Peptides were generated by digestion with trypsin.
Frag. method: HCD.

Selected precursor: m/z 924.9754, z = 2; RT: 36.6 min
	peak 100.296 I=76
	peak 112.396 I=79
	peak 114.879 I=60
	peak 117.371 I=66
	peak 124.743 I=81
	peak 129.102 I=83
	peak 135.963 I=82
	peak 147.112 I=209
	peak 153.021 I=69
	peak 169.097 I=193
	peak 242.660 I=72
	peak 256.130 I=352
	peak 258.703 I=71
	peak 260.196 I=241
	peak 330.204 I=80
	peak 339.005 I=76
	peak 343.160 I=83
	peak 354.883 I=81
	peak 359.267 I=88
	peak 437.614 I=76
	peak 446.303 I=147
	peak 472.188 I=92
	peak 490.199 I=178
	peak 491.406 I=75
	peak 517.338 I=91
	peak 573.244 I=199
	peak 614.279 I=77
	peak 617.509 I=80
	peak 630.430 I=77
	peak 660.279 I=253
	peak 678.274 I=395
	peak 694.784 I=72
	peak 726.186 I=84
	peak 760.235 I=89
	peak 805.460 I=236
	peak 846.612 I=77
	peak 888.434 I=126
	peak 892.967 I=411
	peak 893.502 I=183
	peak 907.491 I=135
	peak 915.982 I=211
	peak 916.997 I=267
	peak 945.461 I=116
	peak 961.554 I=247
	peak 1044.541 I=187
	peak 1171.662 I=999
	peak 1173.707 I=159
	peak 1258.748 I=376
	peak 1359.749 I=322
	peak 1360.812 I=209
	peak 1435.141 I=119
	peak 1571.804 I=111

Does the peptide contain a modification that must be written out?
Yes, record oxidation on M5.

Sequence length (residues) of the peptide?
The peptide is 19 residues long.

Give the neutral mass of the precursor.
Taking the proton mass 1.00728 off the m/z and then multiplying by 2 gives 1847.936 Da.

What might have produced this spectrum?
PASSM[Oxidation]TSPLGVNSSASVIK
Chance of being right: 99%

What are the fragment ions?
- 1171.662: y12
- 892.967: p-CH4SO 2+
- 678.274: b7
- 256.130: b3
- 1359.749: y14
- 260.196: y2
- 915.982: p-H2O 2+
- 147.112: y1
- 573.244: b6-H2O
- 169.097: b2
- 490.199: b5
- 446.303: y4
- 472.188: b5-H2O
- 517.338: y5
- 359.267: y3
- 343.160: b4
- 129.102: y1-H2O
- 614.279: b7-CH4SO

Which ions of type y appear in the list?
y1, y2, y3, y4, y5, y12 and y14.